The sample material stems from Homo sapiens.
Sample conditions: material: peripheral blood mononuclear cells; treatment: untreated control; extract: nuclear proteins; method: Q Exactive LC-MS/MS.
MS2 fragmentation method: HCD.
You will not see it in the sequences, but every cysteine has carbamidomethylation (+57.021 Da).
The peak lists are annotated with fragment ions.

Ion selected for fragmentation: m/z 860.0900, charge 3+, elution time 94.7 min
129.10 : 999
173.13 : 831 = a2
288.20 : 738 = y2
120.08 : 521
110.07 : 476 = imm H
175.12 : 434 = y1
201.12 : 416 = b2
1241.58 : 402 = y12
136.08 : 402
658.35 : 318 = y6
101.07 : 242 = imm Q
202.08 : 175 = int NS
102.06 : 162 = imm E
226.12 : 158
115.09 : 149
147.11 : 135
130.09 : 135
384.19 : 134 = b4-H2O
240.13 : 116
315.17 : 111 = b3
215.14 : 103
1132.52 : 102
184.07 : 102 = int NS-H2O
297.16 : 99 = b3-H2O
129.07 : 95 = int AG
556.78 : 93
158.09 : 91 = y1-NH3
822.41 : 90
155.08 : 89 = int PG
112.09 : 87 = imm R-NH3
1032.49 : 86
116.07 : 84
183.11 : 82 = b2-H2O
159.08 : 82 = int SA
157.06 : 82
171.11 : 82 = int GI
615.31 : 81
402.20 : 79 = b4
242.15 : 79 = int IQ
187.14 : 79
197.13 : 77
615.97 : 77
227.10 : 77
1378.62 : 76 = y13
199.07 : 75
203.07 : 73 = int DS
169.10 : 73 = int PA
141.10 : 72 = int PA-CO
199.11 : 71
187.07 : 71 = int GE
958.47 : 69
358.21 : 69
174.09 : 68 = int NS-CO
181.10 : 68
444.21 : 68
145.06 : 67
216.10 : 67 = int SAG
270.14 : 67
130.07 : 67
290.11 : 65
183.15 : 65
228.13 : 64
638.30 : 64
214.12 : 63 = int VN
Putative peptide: TVNSIDSAGIQLHPGENADSPADIR isolated at M+1
Chance of being right: 85%
Alternative assignments: nothing close
Calculated mass: 2576.2467 Da
Cleavages seen: 8 of 24
Organism: Homo sapiens
Observed mass: 2577.248 Da (M+1 peak)